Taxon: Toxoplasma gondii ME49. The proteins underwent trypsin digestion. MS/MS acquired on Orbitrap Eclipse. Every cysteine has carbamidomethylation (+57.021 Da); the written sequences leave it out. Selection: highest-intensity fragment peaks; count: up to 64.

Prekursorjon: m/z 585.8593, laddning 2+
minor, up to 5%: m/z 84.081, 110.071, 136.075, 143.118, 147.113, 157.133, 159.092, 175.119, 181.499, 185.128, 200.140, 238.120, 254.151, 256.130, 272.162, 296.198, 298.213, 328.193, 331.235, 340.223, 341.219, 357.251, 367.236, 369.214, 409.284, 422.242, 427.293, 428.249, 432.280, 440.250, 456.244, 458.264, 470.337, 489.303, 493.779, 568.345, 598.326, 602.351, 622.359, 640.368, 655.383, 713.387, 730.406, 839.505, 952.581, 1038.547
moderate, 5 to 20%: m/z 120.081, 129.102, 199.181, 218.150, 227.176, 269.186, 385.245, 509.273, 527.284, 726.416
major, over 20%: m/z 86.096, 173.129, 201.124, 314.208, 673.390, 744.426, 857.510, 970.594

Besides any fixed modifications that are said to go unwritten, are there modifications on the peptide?
No, none to report.

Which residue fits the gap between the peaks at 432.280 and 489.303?
Measured gap 57.023 versus residue mass 57.021: a match to glycine (G).

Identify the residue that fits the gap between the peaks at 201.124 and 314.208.
The spacing of 113.084 matches leucine or isoleucine (L/I), whose residue mass is 113.084.

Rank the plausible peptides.
SLLLASPGTIAK (confidence 0.99)

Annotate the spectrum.
- imm. K-NH3, 84.081
- imm. L/I, 86.096
- y1-H2O, 129.102
- y1, 147.113
- internal LA-CO, 157.133
- a2, 173.129
- internal LA, 185.128
- internal LL-CO, 199.181
- y2-H2O, 200.140
- b2, 201.124
- y2, 218.150
- internal LL, 227.176
- internal ASP-H2O, 238.120
- internal LAS-H2O, 254.151
- internal ASP, 256.130
- internal LAS, 272.162
- b3-H2O, 296.198
- internal LLA, 298.213
- b3, 314.208
- y7-H2O++, 328.193
- y3, 331.235
- internal LASP, 369.214
- internal LLAS, 385.245
- b4-H2O, 409.284
- b4, 427.293
- y4, 432.280
- internal PGTIA, 440.250
- y5, 489.303
- y6-H2O, 568.345
- y7-H2O, 655.383
- y7, 673.390
- y8-H2O, 726.416
- y8, 744.426
- y9-H2O, 839.505
- y9, 857.510
- y10-H2O, 952.581
- y10, 970.594

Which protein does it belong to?
histone acetyltransferase (GCN5B, S8F3V2), residues 549 to 560.

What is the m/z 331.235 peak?
What appears at m/z 331.235 is y3, namely the last 3 residues (IAK), charge 1+.